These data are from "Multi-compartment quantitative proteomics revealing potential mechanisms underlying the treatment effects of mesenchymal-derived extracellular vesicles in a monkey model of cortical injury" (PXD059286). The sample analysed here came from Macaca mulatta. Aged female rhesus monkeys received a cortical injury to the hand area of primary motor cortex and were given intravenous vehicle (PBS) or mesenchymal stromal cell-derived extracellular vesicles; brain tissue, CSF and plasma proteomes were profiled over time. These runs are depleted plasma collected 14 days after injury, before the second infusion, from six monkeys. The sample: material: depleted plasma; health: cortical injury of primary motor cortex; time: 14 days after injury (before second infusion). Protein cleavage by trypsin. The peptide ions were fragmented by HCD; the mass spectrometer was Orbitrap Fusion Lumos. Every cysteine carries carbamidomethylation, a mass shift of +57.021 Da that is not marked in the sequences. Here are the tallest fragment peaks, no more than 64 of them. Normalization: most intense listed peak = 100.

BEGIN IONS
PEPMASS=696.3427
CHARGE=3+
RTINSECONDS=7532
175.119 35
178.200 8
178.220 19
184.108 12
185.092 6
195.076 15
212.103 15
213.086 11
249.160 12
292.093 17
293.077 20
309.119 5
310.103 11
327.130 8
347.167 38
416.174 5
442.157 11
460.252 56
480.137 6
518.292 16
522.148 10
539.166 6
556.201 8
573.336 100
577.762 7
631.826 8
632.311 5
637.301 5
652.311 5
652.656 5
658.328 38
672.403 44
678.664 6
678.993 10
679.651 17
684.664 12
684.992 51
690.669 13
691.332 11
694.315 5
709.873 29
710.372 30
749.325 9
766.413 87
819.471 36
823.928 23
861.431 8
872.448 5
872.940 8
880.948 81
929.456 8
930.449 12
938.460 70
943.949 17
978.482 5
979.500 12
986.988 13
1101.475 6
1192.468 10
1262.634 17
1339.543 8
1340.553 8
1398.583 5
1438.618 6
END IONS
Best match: NPDNDIRPWCFVLIGDR (99%)
PTMs: only the fixed ones
Molecular formula: C92H139N27O27S
Calculated mass: 2086.0054 Da
Precursor mass error: +0.4 ppm
Matched intensity: 71%
Measured neutral mass: 2086.006 Da
Order not fixed by the main ion series: P8-W9, G15-D16
Peak annotations:
175.119	y1+
184.108	a2+
185.092	int(PD-CO)
195.076	b2-NH3+
212.103	b2+
213.086	int(PD)
309.119	b3-H2O+
310.103	b3-NH3+
327.130	b3+
347.167	y3+
442.157	int(PDND)
460.252	y4+
556.201	b5+
573.336	y5+
631.826	y10++
658.328	y16+++
672.403	y6+
690.669	p-NH3+++
709.873	y11++
710.372	y11++ isotope
749.325	b12-NH3++
766.413	y12++
819.471	y7+
823.928	y13++
880.948	y14++
929.456	y15-H2O++
938.460	y15++
978.482	y16-NH3++
979.500	y8+
986.988	y16++
1262.634	y10+
1398.583	b11-NH3+